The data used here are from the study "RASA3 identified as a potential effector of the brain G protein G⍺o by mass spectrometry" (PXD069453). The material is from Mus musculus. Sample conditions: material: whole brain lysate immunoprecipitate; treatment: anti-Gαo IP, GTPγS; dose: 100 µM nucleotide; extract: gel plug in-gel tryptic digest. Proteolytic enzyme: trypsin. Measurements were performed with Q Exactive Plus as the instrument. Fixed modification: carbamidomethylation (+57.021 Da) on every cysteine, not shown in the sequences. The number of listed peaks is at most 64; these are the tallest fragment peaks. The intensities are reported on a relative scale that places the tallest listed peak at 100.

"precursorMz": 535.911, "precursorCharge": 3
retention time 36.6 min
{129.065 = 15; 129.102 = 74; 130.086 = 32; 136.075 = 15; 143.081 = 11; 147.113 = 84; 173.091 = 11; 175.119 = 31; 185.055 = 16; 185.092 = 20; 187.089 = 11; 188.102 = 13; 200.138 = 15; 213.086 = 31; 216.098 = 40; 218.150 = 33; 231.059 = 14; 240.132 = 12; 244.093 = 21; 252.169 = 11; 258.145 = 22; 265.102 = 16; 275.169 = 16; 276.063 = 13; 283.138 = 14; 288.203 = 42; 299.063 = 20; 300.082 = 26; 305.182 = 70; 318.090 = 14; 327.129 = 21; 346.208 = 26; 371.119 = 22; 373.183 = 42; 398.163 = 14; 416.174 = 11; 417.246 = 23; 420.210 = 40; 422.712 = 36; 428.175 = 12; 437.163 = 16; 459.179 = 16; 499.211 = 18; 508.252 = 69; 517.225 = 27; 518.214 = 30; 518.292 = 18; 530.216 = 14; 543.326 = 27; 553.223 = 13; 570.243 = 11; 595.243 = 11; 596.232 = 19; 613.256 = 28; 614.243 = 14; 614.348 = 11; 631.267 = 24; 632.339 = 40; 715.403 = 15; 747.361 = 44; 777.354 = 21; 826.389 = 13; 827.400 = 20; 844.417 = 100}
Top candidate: NTDQATMPDNTAAQK, probability 99%
Mods: none; Elemental formula: C63H104N20O27S; Calculated mass: 1604.7100 Da; Intensity explained: 45%; Backbone bonds with an ion: 12 of 14; Neutral mass: 1604.711 Da; Order taken from the database: N1-T2, D3-Q4
Identified fragments: 147.113 [y1], 275.169 [y2], 346.208 [y3], 417.246 [y4], 518.292 [y5], 632.339 [y6], 747.361 [y7], 844.417 [y8], 422.712 [y8 2+], 216.098 [b2], 459.179 [b4], 530.216 [b5], 631.267 [b6], 129.102 [y1-H2O], 130.086 [y1-NH3], 258.145 [y2-NH3], 613.256 [b6-H2O], 614.243 [b6-NH3], 188.102 [a2], 327.129 [PDN internal], 416.174 [TDQA internal], 428.175 [PDNT internal], 499.211 [PDNTA internal]